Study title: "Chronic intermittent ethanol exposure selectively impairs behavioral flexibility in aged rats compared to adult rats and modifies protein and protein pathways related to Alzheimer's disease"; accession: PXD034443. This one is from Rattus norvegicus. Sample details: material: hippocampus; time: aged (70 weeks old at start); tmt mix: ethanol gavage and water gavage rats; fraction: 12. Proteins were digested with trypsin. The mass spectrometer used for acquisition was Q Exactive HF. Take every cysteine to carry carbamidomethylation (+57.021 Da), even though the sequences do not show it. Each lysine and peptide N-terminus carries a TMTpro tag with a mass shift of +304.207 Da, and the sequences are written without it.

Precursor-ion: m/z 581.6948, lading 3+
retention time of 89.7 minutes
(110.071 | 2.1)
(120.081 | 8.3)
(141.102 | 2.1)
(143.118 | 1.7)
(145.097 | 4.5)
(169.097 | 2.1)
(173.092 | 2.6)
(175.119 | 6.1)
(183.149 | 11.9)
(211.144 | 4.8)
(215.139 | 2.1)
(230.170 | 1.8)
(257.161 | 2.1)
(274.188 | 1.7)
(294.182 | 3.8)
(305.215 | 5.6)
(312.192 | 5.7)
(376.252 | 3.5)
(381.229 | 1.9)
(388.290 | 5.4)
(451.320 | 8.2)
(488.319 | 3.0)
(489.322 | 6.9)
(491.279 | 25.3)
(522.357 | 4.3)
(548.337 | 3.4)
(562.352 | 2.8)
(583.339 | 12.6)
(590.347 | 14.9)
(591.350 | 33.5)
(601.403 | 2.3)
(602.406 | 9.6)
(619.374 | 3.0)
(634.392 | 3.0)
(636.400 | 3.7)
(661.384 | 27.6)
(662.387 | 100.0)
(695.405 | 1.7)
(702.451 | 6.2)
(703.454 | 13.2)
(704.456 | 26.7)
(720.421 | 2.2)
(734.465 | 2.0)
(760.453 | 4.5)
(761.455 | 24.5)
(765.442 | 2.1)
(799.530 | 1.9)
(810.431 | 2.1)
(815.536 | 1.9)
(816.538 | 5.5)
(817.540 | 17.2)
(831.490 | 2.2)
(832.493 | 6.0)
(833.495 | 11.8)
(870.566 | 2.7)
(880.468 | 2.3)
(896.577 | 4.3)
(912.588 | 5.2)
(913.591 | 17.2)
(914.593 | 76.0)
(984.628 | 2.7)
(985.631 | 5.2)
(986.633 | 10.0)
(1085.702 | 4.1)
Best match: ADVAVAPLTITLVR
Assignment confidence: almost certain, 99%
Calculated mass: 1742.0627 Da
Mass error: -0.1 ppm
Explained intensity: 19%
Bonds covered: 12 of 13
Protein's organism: Rattus norvegicus
Residues the ladder does not order: T11-L12
Interpreted peaks: {"b4+": 661.38, "b2+": 491.28, "b3+": 590.35, "y6+": 702.45, "y1+": 175.12, "whole tag": 305.22, "y8+": 912.59, "b5+": 760.45, "b1+": 376.25, "y4+": 488.32, "a3+": 562.35, "y5+": 601.40, "b6+": 831.49, "y2-NH3+": 257.16, "y7+": 815.54, "y2+": 274.19}